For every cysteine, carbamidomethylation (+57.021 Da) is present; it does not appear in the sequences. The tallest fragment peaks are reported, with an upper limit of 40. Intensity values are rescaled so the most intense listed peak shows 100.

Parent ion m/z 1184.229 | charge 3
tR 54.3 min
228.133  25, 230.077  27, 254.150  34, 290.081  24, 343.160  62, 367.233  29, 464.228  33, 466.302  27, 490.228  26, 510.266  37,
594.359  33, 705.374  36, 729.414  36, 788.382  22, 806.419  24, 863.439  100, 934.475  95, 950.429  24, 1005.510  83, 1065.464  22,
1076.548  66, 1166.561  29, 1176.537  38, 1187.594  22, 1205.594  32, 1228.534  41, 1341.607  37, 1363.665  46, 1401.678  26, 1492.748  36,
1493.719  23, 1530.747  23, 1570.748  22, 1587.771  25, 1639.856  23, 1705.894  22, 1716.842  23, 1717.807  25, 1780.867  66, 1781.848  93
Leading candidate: NDLFLSEVFHQASVEVNEEGTEAAAGTGAIMTGR
Estimated confidence: 90%
Mods: none
Elemental formula: C151H236N42O55S
Theoretical neutral mass: 3549.6682 Da
Backbone bonds with an ion: 14 of 33
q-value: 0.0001
Source protein: Uncharacterized protein (LOC281376, F1MG91)
Position in protein: 348-381
Taxon: Bos taurus
Order not shown by the fragments: N1-D2, L5-A12, S13-V14, E15-E19, G20-T21, G28-I30, M31-R34
Explained peaks:
y9 863.439
y10 934.475
y11 1005.510
y12 1076.548
b3 343.160
y15 1363.665
y7 705.374
y4 464.228
y13 1205.594
b2 230.077
b4 490.228
b12 1401.678
b14 1587.771
y8 806.419
b14-NH3 1570.748
y13-H2O 1187.594

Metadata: The sample under study is from Bos taurus. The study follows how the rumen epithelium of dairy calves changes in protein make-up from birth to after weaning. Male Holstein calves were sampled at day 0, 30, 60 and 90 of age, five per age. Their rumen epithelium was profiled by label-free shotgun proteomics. Sample conditions: strain: Holstein; material: rumen epithelium. Digestion of the proteins employed trypsin. For these measurements the instrument was Q Exactive HF and fragmentation was done by HCD.